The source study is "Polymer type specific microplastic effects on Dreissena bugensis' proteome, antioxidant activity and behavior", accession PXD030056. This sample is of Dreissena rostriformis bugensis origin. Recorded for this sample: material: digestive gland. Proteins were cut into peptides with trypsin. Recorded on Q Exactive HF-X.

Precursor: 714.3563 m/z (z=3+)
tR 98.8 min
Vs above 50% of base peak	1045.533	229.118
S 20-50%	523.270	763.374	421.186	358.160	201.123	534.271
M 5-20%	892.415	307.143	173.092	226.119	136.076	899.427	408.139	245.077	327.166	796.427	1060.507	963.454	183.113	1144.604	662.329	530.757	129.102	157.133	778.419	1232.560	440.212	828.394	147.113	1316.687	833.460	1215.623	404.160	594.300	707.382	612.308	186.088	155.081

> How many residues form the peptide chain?
22 residues in total.

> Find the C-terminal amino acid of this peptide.
K, that is, lysine.

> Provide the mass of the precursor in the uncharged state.
By the relation M = (m/z − 1.00728) × 3, M is 2140.047 Da.

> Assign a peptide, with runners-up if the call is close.
1. GAGQGGLALAIDGPAETQINC(cam)K | 99%

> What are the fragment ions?
  147.113 y1
  307.143 y2
  421.186 y3
  534.271 y4
  662.329 y5
  763.374 y6
  892.415 y7
  963.454 y8
  1060.507 y9
  530.757 y9^2
  1232.560 y11
  186.088 b3
  612.308 b8
  796.427 b10
  129.102 y1-H2O
  404.160 y3-NH3
  594.300 b8-H2O
  707.382 b9-H2O
  778.419 b10-H2O
  155.081 internal GP
  201.123 internal ID-CO
  226.119 internal GPA
  229.118 internal ID

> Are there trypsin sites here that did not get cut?
Missed sites: 0.